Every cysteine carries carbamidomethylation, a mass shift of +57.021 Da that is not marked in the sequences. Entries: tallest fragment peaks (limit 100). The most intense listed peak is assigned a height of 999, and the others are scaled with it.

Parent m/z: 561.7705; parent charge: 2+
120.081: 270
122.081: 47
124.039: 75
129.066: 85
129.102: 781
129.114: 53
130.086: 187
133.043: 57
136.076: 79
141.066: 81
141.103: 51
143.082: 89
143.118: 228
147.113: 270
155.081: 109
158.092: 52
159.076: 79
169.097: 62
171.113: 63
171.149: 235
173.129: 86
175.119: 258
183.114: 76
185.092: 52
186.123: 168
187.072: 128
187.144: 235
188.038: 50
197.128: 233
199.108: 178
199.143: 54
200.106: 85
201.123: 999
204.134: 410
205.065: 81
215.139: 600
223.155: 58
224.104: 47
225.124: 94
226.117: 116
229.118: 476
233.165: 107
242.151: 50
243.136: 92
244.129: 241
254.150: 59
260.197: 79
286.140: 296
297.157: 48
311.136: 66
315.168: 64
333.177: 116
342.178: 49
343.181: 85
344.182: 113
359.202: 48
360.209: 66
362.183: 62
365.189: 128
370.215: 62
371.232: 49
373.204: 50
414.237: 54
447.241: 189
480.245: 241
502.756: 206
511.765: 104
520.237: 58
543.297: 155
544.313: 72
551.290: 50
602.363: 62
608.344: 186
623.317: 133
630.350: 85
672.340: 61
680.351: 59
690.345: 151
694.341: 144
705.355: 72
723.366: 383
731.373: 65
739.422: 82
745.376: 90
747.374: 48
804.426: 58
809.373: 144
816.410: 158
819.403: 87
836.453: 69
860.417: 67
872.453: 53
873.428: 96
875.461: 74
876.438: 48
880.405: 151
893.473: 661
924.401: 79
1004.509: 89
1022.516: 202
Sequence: ELADASM[+15.9949]ELK (0.90)
Calculated monoisotopic mass: 1121.5274 Da | Mass error: -0.9 ppm | Share of listed intensity explained: 22% | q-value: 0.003 | From protein: Uncharacterized stress-induced protein (Rmet_0855, Q1LQ35) | Protein's organism: Cupriavidus metallidurans | Precursor neutral mass: 1121.526 Da | Residues whose order the peaks leave open: E1-L2, S6-E8
What each peak is: y1-H2O 129.102 | y1-NH3 130.086 | y1 147.113 | a2 215.139 | b2-H2O 225.124 | b2 243.136 | y2 260.197 | y3-H2O 371.232 | y5 623.317 | y6-CH4SO 630.350 | y6 694.341 | y7-CH4SO 745.376 | y7 809.373 | y8-CH4SO 816.410 | y8 880.405

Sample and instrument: organism=Cupriavidus metallidurans CH34. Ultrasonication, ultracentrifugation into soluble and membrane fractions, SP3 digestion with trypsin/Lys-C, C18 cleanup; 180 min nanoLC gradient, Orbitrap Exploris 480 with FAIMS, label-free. Conditions of this sample: medium: Tris-buffered mineral salt medium with sodium gluconate. Digestion: trypsin. MS/MS on Orbitrap Exploris 480, fragmentation by HCD.